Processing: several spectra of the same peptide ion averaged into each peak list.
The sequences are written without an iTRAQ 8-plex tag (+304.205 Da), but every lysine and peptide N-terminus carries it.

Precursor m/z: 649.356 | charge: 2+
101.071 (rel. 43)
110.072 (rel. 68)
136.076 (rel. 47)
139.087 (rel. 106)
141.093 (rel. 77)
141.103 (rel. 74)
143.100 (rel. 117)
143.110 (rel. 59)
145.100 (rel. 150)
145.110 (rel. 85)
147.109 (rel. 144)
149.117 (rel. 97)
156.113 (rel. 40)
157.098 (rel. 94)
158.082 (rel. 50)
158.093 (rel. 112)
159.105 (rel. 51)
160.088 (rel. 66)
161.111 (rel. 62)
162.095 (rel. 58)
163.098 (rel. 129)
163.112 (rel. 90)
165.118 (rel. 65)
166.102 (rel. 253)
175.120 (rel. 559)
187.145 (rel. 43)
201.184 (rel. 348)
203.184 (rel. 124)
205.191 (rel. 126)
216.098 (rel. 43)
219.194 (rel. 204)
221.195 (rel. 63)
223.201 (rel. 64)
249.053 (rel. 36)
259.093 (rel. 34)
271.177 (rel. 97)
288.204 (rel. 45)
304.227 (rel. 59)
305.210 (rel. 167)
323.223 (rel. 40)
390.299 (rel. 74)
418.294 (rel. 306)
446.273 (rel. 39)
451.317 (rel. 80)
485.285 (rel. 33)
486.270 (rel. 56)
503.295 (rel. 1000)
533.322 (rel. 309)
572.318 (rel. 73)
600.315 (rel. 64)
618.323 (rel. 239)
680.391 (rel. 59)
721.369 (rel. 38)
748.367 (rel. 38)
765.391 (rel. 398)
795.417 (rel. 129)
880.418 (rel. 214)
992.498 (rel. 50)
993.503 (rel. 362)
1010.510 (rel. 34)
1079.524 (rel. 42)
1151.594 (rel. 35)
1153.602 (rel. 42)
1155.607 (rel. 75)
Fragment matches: 175.120 -> y1 +R | 288.204 -> y2 +L | 446.273 -> y4 +GT | 503.295 -> y5 +G | 618.323 -> y6 +N(deam) | 765.391 -> y7 +F | 880.418 -> y8 +D | 418.294 -> b1 +I | 533.322 -> b2 +D | 680.391 -> b3 +F | 795.417 -> b4 +N(deam) | 1010.510 -> b7 +GGT | 158.093 -> y1-NH3 | 271.177 -> y2-NH3 | 485.285 -> y5-H2O | 486.270 -> y5-NH3 | 600.315 -> y6-H2O | 748.367 -> y7-NH3 | 992.498 -> b7-H2O | 390.299 -> a1 | 216.098 -> int GGT | 305.210 -> intact tag
Peptide matches:
* IDFN(deam)GGTLR: 0.99
Chemical formula: C50[13C]7H92N15[15N]O18
Theoretical neutral mass: 1296.6981 Da
Backbone bonds with an ion: 7 of 8

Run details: The specimen is from Escherichia coli. Note that fragmentation was by HCD.